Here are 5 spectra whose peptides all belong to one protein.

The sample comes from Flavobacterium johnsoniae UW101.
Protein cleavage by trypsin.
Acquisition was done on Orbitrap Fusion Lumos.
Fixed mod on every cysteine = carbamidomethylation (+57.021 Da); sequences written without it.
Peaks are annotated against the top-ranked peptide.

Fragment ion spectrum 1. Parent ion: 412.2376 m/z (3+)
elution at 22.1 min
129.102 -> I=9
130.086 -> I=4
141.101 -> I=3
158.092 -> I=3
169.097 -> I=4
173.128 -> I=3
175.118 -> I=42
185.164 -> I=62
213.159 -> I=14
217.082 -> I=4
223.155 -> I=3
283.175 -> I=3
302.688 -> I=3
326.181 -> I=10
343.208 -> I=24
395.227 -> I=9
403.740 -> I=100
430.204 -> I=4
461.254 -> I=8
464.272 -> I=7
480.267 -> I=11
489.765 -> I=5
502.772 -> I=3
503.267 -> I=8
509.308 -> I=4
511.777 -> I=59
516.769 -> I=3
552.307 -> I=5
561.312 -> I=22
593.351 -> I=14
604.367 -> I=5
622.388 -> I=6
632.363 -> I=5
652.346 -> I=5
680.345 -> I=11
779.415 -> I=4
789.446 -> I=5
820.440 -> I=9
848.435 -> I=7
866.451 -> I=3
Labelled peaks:
y1 +R	175.118
y3 +PA	343.208
y4 +H	480.267
y5 +I	593.351
y7^2+ +GR	403.740
y8^2+ +D	461.254
y9^2+ +T	511.777
y10^2+ +V	561.312
b2 +LV	213.159
y1-NH3	158.092
y3-NH3	326.181
y7-NH3	789.446
y7-NH3^2+	395.227
y9-H2O^2+	502.772
y9-NH3^2+	503.267
y10-H2O^2+	552.307
a2	185.164
int. PA-CO	141.101
int. PA	169.097
int. TD	217.082
int. TDGR	430.204
int. GRIH	464.272
Ranked matches:
#1 LVTDGRIHPAR (prob. 99%)

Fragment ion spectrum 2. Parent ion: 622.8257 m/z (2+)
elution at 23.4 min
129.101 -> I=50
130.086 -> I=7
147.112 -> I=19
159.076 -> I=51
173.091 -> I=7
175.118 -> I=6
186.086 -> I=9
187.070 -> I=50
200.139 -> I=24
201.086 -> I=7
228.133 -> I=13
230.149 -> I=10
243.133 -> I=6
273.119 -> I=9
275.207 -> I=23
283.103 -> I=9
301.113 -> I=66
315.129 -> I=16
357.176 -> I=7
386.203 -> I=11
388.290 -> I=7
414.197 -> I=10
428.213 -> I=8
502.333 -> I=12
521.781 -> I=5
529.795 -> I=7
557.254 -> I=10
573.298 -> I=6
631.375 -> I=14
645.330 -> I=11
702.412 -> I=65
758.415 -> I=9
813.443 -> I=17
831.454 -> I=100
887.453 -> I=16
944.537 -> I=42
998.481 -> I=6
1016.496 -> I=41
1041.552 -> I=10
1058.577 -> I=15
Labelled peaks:
y1 +K	147.112
y2 +K	275.207
y3 +I	388.290
y4 +N	502.333
y5 +E	631.375
y6 +A	702.412
y7 +E	831.454
y8 +L	944.537
y9 +N	1058.577
y9^2+	529.795
b2 +DA	187.070
b3 +N	301.113
b4 +L	414.197
y1-H2O	129.101
y1-NH3	130.086
y7-H2O	813.443
y9-NH3	1041.552
b3-H2O	283.103
a2	159.076
a3	273.119
a4	386.203
int. EA-CO	173.091
int. AN	186.086
int. NL-CO	200.139
int. EA	201.086
int. NL	228.133
int. LE	243.133
int. AEN	315.129
int. NLE	357.176
int. ANLE	428.213
Ranked matches:
#1 DANLEAENIKK (prob. 99%)
Probably co-isolated: TKEEINELNR, 2+, precursor 623.32. Ions: y1 175.118, b2 230.149, y5 645.330, y6 758.415, y7 887.453, y8 1016.496

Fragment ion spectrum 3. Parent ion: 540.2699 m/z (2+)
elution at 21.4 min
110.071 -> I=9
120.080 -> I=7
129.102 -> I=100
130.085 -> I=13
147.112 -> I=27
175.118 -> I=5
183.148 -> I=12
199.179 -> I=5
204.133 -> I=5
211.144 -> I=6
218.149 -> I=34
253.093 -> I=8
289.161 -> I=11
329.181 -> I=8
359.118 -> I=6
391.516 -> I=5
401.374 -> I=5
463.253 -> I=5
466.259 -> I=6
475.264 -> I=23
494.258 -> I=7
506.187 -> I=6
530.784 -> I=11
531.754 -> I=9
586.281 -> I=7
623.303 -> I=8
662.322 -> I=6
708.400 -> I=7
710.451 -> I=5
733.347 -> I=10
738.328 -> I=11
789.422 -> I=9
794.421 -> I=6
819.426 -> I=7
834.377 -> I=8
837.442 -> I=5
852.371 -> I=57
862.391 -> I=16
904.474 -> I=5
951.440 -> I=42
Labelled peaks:
y1 +K	147.112
y2 +A	218.149
y4 +FE	494.258
y5 +E	623.303
y6 +D	738.328
y7 +N	852.371
y8 +V	951.440
b5	586.281
b6 +F	733.347
b7 +E	862.391
y1-H2O	129.102
y1-NH3	130.085
y3-H2O	329.181
b2-NH3	211.144
precursor-NH3^2+	531.754
int. NDE	359.118
int. NDEF	506.187
immonium F	120.080
Ranked matches:
#1 KVNDEFEAK (prob. 99%)

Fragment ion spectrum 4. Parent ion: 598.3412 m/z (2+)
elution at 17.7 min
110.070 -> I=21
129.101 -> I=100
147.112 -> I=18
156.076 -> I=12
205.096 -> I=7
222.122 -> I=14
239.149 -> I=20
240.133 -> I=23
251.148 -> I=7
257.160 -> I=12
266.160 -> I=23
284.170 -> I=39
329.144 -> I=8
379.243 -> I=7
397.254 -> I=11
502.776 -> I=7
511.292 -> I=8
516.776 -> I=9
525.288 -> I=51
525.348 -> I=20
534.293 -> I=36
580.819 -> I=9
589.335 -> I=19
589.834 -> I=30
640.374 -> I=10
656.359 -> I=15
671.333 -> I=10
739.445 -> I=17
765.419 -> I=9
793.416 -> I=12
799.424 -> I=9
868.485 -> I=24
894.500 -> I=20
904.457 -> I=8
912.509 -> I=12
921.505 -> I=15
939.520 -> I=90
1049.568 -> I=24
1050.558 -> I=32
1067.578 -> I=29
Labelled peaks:
y1 +K	147.112
y2 +H	284.170
y3 +L	397.254
y4 +K	525.348
y5 +D	640.374
y6 +V	739.445
y7 +E	868.485
y8 +A	939.520
y9 +Q	1067.578
y9^2+	534.293
b2 +KQ	257.160
b6	671.333
b7 +K	799.424
b8 +L	912.509
b9 +H	1049.568
b9^2+	525.288
y1-H2O	129.101
y2-H2O	266.160
y3-H2O	379.243
y8-H2O	921.505
y9-NH3	1050.558
b2-H2O	239.149
b2-NH3	240.133
b8-H2O	894.500
b9-NH3^2+	516.776
precursor-H2O^2+	589.335
int. LH	251.148
int. QAE	329.144
immonium H	110.070
Ranked matches:
#1 KQAEVDKLHK (prob. 99%)

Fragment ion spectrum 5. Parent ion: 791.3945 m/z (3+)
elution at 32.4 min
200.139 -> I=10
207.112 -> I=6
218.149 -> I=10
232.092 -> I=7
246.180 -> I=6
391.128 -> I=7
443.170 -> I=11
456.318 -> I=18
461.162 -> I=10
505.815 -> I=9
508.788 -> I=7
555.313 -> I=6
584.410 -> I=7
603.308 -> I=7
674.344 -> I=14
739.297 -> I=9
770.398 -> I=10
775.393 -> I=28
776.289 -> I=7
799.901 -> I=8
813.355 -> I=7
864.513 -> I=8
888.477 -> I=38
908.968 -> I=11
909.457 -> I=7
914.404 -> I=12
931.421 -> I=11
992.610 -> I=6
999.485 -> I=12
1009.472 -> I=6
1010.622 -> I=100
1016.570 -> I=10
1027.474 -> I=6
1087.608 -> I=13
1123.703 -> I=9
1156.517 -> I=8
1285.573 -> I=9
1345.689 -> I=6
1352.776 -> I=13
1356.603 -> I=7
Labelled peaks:
y2 +AK	218.149
y5 +QQE	603.308
y6 +A	674.344
y7 +T	775.393
y8 +L	888.477
y9 +K	1016.570
y9^2+	508.788
y10 +A	1087.608
y12 +EE	1345.689
y16^2+	908.968
b4	443.170
b7 +IQE	813.355
b8 +T	914.404
b9 +I	1027.474
b10 +E	1156.517
b11 +E	1285.573
b12 +A	1356.603
y2-H2O	200.139
b9-H2O	1009.472
a9	999.485
Ranked matches:
#1 AM[Oxidation]SHIQETIEEAKLTAQQEAK (prob. 99%)

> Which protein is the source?
Ribonuclease Y (rny, A5FNQ7).

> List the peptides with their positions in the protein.
DANLEAENIKK (45-55), KVNDEFEAK (106-114), KQAEVDKLHK (128-137), AMSHIQETIEEAKLTAQQEAK (170-190), LVTDGRIHPAR (272-282).

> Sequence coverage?
62/519 residues (12%).